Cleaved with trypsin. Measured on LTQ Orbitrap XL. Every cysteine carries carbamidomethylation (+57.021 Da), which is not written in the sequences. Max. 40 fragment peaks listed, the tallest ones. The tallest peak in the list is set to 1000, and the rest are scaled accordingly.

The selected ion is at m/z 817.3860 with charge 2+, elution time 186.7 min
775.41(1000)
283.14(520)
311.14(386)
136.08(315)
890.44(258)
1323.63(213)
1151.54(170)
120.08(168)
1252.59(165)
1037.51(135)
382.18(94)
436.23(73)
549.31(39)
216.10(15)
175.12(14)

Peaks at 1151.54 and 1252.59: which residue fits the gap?
The gap comes to 101.05. The residue that fits is threonine (T), residue mass 101.05.

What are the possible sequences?
1) YFATNFDPEINFR: 0.99

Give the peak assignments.
120.08 imm F
136.08 imm Y
175.12 y1
216.10 internal TN
283.14 a2
311.14 b2
382.18 b3
436.23 y3
549.31 y4
775.41 y6
890.44 y7
1037.51 y8
1151.54 y9
1252.59 y10
1323.63 y11

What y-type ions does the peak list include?
y1, y3, y4, y6, y7, y8, y9, y10 and y11.